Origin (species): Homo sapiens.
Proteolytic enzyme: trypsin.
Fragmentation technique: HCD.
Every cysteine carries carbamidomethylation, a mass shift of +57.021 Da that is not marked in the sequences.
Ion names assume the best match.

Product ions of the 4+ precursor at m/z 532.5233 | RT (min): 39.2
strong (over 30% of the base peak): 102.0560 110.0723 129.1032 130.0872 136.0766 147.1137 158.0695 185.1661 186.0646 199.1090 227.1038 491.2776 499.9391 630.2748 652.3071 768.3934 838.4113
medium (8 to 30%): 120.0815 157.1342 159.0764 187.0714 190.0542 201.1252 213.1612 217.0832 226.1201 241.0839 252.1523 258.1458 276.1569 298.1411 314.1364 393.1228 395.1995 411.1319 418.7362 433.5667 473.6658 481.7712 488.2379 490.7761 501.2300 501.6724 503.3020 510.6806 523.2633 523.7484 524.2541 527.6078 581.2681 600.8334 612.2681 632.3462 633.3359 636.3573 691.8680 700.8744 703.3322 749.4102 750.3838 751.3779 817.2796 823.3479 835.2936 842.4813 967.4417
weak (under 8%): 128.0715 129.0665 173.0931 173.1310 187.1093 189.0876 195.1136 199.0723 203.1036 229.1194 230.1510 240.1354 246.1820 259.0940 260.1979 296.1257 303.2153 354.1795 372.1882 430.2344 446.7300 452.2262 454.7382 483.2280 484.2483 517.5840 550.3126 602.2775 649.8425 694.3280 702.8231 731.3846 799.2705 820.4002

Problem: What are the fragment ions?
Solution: 147.1137 (y1 +K) | 303.2153 (y2 +R) | 503.3020 (y4 +AE) | 252.1523 (y4++) | 632.3462 (y5 +E) | 842.4813 (y7 +PL) | 550.3126 (y9++ +KE) | 600.8334 (y10++ +T) | 636.3573 (y11++ +A) | 700.8744 (y12++ +E) | 749.4102 (y13++ +P) | 499.9391 (y13+++) | 372.1882 (b4) | 501.2300 (b5 +E) | 630.2748 (b6 +E) | 129.1032 (y1-H2O) | 130.0872 (y1-NH3) | 691.8680 (y12-H2O++) | 226.1201 (b3-NH3) | 354.1795 (b4-H2O) | 483.2280 (b5-H2O) | 612.2681 (b6-H2O) | 602.2775 (a6) | 298.1411 (int(PEA)) | 430.2344 (int(EATK)) | 102.0560 (imm E)

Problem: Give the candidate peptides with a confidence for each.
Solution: KGGEEEPEATKEPLEAERK 0.99

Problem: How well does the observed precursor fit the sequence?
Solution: Computed m/z 532.5196, giving +7.0 ppm error.